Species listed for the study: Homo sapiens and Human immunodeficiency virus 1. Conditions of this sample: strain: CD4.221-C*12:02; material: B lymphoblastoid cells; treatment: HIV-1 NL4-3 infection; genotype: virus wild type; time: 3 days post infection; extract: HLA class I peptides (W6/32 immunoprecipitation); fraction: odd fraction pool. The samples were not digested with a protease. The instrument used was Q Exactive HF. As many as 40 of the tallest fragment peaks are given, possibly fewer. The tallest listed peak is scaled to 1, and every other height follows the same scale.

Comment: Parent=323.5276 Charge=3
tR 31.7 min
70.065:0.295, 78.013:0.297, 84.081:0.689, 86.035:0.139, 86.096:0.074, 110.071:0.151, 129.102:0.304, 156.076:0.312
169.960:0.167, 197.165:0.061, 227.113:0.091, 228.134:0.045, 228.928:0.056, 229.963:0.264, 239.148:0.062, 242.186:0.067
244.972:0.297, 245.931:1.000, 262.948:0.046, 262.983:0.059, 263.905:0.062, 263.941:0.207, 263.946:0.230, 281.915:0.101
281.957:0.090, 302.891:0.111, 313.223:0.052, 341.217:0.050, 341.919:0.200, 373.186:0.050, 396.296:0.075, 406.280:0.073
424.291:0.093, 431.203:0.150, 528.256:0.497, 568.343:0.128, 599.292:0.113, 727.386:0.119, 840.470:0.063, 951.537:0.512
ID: KIKAPGFAH
Confidence: very strong
Mods: none; Elemental formula: C46H73N13O10; Precursor error: +0.7 ppm; Matched intensity: 38%; Bonds covered: 7 of 8; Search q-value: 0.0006; Protein: NADH dehydrogenase [ubiquinone] iron-sulfur protein 2, mitochondrial (NDUFS2, O75306); Location: 423-431; Species: Homo sapiens; Residues the ladder does not order: G6-F7
Identified fragments: [(156.076, "y1"), (227.113, "y2"), (431.203, "y4"), (528.256, "y5"), (599.292, "y6"), (727.386, "y7"), (840.470, "y8"), (242.186, "b2"), (424.291, "b4-NH3"), (313.223, "internal IKA"), (373.186, "internal APGF"), (70.065, "P immonium"), (84.081, "K-NH3 immonium"), (86.096, "L/I immonium"), (110.071, "H immonium")]